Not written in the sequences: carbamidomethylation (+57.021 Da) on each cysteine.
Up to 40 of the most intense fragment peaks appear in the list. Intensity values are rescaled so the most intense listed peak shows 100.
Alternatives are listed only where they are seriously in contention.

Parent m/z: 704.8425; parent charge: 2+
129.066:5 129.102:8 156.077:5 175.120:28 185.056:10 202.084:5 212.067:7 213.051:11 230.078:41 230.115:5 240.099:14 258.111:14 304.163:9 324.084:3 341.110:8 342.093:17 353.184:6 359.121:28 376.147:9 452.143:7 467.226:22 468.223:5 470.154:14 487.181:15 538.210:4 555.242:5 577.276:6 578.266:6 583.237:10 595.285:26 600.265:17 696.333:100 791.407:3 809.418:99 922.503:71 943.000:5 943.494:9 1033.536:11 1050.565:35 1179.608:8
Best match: DNEQLITQYER
Assignment confidence: 50%
Alternatives: DNEQLLTQYER (prob. 50%)
Mass alone cannot separate the I and L versions.
Precursor neutral mass: 1407.670 Da
Marked peaks under the best match:
ion	m/z
y1	175.120
y2	304.163
y3	467.226
y4	595.285
y5	696.333
y6	809.418
y7	922.503
y8	1050.565
y9	1179.608
b2	230.078
b3	359.121
b4	487.181
b5	600.265
y4-H2O	577.276
y6-H2O	791.407
y8-NH3	1033.536
b2-H2O	212.067
b2-NH3	213.051
b3-H2O	341.110
b3-NH3	342.093
b4-NH3	470.154
b5-NH3	583.237
a2	202.084
int. TQ	230.115
int. EQ-H2O	240.099
int. EQ	258.111

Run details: Sample origin: Homo sapiens. The fragments were produced by HCD.